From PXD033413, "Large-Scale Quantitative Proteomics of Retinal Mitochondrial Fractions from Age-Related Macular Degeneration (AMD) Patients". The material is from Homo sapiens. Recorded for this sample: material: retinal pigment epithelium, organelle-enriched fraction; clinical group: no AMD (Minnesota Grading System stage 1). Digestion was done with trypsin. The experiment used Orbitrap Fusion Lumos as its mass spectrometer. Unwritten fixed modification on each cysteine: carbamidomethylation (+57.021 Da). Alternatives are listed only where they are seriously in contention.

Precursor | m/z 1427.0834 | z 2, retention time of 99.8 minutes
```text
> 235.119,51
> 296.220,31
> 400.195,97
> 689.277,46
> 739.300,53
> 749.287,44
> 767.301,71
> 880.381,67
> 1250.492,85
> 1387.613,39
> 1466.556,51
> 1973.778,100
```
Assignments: y3 +PHF (400.195); y5 +CE (689.277); y10 (1250.492); y12 +TD (1466.556); y17 (1973.778); b6 (767.301); b7 +L (880.381); b12 (1387.613); b6-H2O (749.287); a6 (739.300); internal PH (235.119)
Assignment: SYYESHLGSSYITDSMVEDCEPHF
P(correct): 0.90
Formula: C124H173N29O45S2
Mass error: -2.1 ppm
Share of listed intensity explained: 96%
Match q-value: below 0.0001
Protein: Glycerophosphodiester phosphodiesterase 1 (GDE1, Q9NZC3)
Taxon: Homo sapiens